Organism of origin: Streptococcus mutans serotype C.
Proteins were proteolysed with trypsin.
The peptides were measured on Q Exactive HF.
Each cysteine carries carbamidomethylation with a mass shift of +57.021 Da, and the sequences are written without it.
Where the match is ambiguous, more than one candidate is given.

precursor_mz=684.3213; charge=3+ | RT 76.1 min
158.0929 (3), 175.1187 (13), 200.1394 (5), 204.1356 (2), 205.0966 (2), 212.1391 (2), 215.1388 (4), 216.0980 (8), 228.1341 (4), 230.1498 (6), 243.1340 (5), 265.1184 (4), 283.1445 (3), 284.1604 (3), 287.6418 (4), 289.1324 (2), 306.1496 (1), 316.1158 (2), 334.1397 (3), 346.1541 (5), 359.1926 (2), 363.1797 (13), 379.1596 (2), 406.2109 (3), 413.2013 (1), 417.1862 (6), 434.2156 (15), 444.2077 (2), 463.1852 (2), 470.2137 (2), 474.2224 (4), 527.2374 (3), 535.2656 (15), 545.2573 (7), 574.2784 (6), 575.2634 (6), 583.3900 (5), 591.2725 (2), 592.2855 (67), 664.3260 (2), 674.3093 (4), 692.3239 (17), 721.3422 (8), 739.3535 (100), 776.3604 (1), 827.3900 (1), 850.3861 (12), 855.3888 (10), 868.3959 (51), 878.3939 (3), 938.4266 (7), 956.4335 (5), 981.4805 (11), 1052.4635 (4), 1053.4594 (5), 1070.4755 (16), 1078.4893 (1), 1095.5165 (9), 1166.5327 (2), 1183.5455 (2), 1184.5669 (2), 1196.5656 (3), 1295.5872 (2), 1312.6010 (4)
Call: TKEDAFYTNLEFGTAGMR
Confidence: firm
Could also be: nothing close
Modifications: none
Molecular formula: C90H135N23O30S
Monoisotopic mass: 2049.9466 Da
Bond coverage: 15 of 17
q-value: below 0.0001
Explained peaks: y1 (175.1187) | y3 (363.1797) | y4 (434.2156) | y5 (535.2656) | y6 (592.2855) | y7 (739.3535) | y8 (868.3959) | y9 (981.4805) | y10 (1095.5165) | y11 (1196.5656) | b2 (230.1498) | b3 (359.1926) | b4 (474.2224) | b5 (545.2573) | b6 (692.3239) | b7 (855.3888) | b8 (956.4335) | b9 (1070.4755) | b11 (1312.6010) | y1-NH3 (158.0929) | y2-NH3 (289.1324) | y3-NH3 (346.1541) | y4-NH3 (417.1862) | y6-H2O (574.2784) | y6-NH3 (575.2634) | y6-H2O^2 (287.6418) | y7-H2O (721.3422) | y8-H2O (850.3861) | y10-NH3 (1078.4893) | b2-H2O (212.1391) | b6-H2O (674.3093) | b8-H2O (938.4266) | b9-H2O (1052.4635) | b9-NH3 (1053.4594) | b10-NH3 (1166.5327) | b11-NH3 (1295.5872) | a6 (664.3260) | a7 (827.3900) | internal NL-CO (200.1394) | internal FG (205.0966) | internal LE-CO (215.1388) | internal TN (216.0980) | internal NL (228.1341) | internal LE (243.1340) | internal YT (265.1184) | internal EDA (316.1158) | internal DAF (334.1397) | internal YTN (379.1596) | internal KEDA (444.2077)